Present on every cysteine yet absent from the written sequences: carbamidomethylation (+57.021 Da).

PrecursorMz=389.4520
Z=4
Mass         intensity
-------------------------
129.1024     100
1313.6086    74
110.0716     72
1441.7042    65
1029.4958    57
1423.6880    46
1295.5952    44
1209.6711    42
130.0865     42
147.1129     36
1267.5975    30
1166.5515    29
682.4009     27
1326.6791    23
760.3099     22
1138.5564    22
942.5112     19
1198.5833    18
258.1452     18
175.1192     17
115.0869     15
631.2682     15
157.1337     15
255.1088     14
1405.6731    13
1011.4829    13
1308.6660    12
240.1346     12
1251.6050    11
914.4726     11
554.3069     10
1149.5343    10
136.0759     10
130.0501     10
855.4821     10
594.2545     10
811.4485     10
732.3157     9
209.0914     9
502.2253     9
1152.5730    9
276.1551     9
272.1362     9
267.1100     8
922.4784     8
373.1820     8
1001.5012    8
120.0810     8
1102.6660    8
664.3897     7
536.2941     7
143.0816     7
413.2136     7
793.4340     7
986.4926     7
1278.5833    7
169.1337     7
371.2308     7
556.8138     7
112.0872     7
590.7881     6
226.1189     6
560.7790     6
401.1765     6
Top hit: LDRETEELRHEK
Estimated probability: 0.99
Next best: none in contention
Chemical formula: C64H107N21O24 | Precursor error: -0.6 ppm | Cleavages seen: 7 of 11 | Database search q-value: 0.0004 | Protein: Endothelial differentiation-related factor 1 homolog (LOC118262445, A0A2H1VK90) | Protein positions: 59-70 | Organism: Spodoptera frugiperda | Stretches of unproven order: R3-E6, L8-R9
What each peak is: y1 +K 147.11; y2 +E 276.16; y3 +H 413.21; y5 +LR 682.40; y6 +E 811.45; y10 1326.68; y11 +D 1441.70; y1-H2O 129.10; y1-NH3 130.09; y2-H2O 258.15; y5-H2O 664.39; y6-H2O 793.43; y7-H2O 922.48; y9-H2O 1152.57; y10-H2O 1308.67; y11-H2O 1423.69; DRE internal 401.18; DRET internal 502.23; ELRH internal 536.29; Imm-H 110.07; Imm-R-NH3 112.09

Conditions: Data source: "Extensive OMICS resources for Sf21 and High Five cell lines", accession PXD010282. Species listed for the study: Spodoptera frugiperda and Trichoplusia ni. Recorded for this sample: strain: Sf21; material: cells; extract: tryptic peptides, high pH reversed-phase prefractionated; method: MaxQuant Andromeda peak list, HCD FTMS. Protease: trypsin. Where isotope peaks gave a fragment's charge, it was converted to its singly charged m/z.